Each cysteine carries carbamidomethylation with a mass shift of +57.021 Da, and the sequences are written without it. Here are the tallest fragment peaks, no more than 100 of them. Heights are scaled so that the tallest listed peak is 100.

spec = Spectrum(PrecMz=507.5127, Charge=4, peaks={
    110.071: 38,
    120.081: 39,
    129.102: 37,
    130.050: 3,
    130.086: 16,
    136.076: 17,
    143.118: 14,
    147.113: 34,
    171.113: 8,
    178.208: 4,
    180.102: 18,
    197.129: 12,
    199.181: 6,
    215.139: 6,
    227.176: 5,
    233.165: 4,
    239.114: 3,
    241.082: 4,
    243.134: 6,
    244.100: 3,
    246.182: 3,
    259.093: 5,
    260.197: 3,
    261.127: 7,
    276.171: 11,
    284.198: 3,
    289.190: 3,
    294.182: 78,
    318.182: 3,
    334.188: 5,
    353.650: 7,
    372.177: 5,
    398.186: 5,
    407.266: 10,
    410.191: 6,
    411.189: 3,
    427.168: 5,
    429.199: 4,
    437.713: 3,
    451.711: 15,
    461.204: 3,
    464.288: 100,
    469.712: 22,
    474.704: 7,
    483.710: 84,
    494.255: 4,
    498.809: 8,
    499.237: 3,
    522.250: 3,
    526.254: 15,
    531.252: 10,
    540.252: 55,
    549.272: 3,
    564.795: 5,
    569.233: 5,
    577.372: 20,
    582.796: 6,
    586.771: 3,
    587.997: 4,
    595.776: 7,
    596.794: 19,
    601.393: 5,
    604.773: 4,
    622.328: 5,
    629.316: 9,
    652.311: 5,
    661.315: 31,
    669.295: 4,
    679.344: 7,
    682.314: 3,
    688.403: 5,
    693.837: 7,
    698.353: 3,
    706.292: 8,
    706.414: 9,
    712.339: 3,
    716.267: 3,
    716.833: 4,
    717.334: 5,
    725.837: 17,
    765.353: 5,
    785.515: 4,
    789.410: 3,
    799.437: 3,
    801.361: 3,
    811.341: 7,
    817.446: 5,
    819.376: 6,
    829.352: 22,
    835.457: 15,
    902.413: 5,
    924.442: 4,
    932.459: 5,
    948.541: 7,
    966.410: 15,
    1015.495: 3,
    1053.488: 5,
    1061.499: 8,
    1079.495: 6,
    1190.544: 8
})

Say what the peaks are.
147.11: y1
294.18: y2
407.27: y3
464.29: y4
577.37: y5
289.19: y5++
706.41: y6
835.46: y7
948.54: y8
261.13: b2
398.19: b3
499.24: b4
829.35: b7
966.41: b8
483.71: b8++
1079.50: b9
540.25: b9++
596.79: b10++
661.32: b11++
725.84: b12++
129.10: y1-H2O
130.09: y1-NH3
276.17: y2-H2O
688.40: y6-H2O
817.45: y7-H2O
197.13: b2-CH4SO
334.19: b3-CH4SO
549.27: b5-CH4SO
765.35: b7-CH4SO
811.34: b7-H2O
902.41: b8-CH4SO
474.70: b8-H2O++
1015.50: b9-CH4SO
652.31: b11-H2O++
716.83: b12-H2O++
932.46: b16-NH3++
801.36: a7
143.12: IG-CO internal
171.11: IG internal
199.18: LI-CO internal
215.14: IE-CO internal
227.18: LI internal
239.11: HT internal
241.08: EE-H2O internal
243.13: IE internal
259.09: EE internal
284.20: IGI internal
318.18: GIF internal
372.18: IEE internal
429.20: EEIG internal
110.07: imm H
120.08: imm F
717.33: b12-H2O++ iso1

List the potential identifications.
LM[Oxidation]HTNSEHLIEEIGIFK [very high, 99%]